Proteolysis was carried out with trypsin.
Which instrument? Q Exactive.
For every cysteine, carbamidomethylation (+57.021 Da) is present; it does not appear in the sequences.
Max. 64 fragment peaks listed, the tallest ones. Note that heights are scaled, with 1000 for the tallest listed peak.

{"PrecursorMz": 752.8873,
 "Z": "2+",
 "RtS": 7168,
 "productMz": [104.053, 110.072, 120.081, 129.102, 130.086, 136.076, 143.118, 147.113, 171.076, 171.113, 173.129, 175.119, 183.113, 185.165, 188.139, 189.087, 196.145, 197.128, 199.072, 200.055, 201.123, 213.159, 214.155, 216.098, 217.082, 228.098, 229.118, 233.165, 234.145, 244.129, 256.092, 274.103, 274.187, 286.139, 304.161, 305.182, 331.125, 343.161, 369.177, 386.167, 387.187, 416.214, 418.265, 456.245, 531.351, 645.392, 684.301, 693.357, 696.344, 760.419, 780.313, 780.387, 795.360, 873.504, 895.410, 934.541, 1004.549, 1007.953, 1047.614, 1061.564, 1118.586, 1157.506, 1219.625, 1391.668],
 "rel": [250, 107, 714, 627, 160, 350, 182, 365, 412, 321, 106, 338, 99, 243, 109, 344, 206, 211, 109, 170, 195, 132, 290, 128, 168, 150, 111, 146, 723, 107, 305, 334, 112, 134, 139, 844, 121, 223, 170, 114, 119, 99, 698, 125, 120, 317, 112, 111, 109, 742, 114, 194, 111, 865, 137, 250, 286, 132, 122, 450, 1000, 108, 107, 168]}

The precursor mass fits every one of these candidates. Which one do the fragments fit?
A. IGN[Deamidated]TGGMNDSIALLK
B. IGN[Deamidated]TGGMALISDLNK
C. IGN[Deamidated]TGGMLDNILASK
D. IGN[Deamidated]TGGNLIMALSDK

Answer: C

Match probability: 99%
Ions assigned: 147.113 -> y1; 234.145 -> y2; 305.182 -> y3; 418.265 -> y4; 531.351 -> y5; 645.392 -> y6; 760.419 -> y7; 873.504 -> y8; 1004.549 -> y9; 1061.564 -> y10; 1118.586 -> y11; 1219.625 -> y12; 696.344 -> y14(2+); 171.113 -> b2; 286.139 -> b3; 387.187 -> b4; 129.102 -> y1-H2O; 130.086 -> y1-NH3; 369.177 -> b4-H2O; 143.118 -> a2; 189.087 -> N[Deamidated]T-CO internal; 199.072 -> N[Deamidated]T-H2O internal; 201.123 -> LD-CO internal; 216.098 -> TGG internal; 217.082 -> N[Deamidated]T internal; 229.118 -> LD internal; 256.092 -> GN[Deamidated]T-H2O internal; 274.103 -> GN[Deamidated]T internal; 331.125 -> GN[Deamidated]TG internal; 343.161 -> LDN internal; 456.245 -> LDNI internal; 104.053 -> immonium M